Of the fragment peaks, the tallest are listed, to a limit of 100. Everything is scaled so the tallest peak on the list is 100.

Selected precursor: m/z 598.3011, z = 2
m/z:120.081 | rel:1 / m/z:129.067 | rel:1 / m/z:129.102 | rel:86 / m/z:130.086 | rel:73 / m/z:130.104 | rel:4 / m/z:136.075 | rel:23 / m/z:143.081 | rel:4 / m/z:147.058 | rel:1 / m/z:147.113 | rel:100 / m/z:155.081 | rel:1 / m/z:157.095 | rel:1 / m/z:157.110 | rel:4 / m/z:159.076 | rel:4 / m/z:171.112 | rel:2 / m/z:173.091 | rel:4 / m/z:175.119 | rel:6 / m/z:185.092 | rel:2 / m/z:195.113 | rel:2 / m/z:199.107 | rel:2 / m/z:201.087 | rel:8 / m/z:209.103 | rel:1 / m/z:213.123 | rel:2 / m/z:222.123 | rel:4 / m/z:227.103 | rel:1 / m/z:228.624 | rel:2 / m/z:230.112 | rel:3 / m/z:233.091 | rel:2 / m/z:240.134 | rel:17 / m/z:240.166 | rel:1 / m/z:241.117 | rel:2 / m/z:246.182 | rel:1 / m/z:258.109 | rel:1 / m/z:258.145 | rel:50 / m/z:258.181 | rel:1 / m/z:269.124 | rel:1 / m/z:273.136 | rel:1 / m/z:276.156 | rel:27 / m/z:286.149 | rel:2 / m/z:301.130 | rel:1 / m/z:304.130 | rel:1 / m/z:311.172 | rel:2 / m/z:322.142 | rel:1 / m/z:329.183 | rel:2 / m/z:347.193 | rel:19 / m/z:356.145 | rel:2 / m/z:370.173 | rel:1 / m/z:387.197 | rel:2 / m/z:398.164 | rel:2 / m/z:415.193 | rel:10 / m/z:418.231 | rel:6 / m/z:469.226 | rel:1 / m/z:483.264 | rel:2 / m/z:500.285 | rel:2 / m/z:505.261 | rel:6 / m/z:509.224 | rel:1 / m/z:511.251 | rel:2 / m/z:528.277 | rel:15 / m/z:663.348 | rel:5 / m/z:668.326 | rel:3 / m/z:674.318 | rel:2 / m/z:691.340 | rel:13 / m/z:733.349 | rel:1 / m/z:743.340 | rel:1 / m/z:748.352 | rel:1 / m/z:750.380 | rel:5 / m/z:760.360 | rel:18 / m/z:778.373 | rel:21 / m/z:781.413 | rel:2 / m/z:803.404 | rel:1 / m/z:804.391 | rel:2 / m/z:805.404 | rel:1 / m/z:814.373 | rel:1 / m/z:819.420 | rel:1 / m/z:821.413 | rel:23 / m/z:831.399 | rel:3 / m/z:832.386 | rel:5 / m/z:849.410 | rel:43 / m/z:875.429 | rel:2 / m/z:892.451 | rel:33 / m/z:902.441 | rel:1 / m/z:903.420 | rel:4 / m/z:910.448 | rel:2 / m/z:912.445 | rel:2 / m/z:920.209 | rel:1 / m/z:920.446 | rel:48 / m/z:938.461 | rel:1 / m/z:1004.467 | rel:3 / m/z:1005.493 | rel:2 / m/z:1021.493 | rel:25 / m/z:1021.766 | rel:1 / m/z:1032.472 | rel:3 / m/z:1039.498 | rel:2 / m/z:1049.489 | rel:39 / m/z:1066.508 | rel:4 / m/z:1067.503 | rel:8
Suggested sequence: REEIYSAAEK
Confidence: 99%
Modified residues: none; Elemental formula: C51H82N14O19; Calculated monoisotopic mass: 1194.5881 Da; Matched intensity: 87%; Cleavages seen: 9 of 9; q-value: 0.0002; Observed mass: 1194.588 Da; Order not shown by the fragments: none
Peak identities:
129.10 y1-18
130.09 y1-17
130.10 y1-18 13C
136.08 imm(Y)
143.08 AA internal
147.11 y1
159.08 SA internal
173.09 AE-28 internal
201.09 AE internal
230.11 SAA internal
258.15 y2-18
269.12 b2-17
276.16 y2
286.15 b2
304.13 YSA-18 internal
322.14 YSA internal
329.18 y3-18
347.19 y3
387.20 a3
398.16 b3-17
415.19 b3
418.23 y4
500.29 a4
505.26 y5
511.25 b4-17
528.28 b4
663.35 a5
668.33 y6
674.32 b5-17
691.34 b5
750.38 a6
760.36 b6-18
778.37 b6
781.41 y7
821.41 a7
831.40 b7-18
832.39 b7-17
849.41 b7
892.45 a8
902.44 b8-18
903.42 b8-17
910.45 y8
920.45 b8
1021.49 a9
1039.50 y9
1049.49 b9

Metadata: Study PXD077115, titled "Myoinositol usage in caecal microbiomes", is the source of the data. Taxonomy: Gallus gallus. Recorded for this sample: material: enrichment culture cell pellet from caecal digesta; treatment: 13C-labelled myo-inositol, 1 mM; dose: 1 mM; time: 8 hour incubation; medium: anaerobic minimal medium, 39 °C. Protease: trypsin. Run on Q Exactive HF, fragmented with HCD.